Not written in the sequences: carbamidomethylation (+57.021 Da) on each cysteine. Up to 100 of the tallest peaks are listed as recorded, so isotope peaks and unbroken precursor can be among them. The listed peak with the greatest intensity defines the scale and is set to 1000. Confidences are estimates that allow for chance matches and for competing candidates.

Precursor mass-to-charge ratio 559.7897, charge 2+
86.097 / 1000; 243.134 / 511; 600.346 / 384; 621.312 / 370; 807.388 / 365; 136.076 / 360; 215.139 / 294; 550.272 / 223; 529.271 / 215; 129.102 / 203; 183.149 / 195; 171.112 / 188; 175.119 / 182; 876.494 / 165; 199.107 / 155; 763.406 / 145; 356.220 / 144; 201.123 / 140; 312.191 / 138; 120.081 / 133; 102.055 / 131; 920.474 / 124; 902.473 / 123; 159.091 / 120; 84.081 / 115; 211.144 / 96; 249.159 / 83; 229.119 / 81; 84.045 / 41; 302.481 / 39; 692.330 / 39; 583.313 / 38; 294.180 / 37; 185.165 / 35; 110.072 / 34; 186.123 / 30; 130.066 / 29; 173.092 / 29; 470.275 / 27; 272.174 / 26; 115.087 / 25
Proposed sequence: TPLWAGGGGFR (prob. 99%)
Mods: none | Theoretical neutral mass: 1117.5669 Da | Mass error: -1.8 ppm | Matched intensity: 49% | Cleavages seen: 5 of 10 | Neutral mass: 1117.565 Da | Residues whose order the peaks leave open: T1-P2, G6-F10
Peak assignments: y1 175.119; y6 550.272; y7 621.312; y8 807.388; y9 920.474; b2 199.107; b3 312.191; b3-H2O 294.180; a2 171.112; internal PL-CO 183.149; internal PL 211.144; imm L/I 86.097; imm F 120.081; imm W 159.091

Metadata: The sample comes from Microbacterium sp. Cleaved with trypsin. Measurements were performed with Q Exactive HF as the instrument.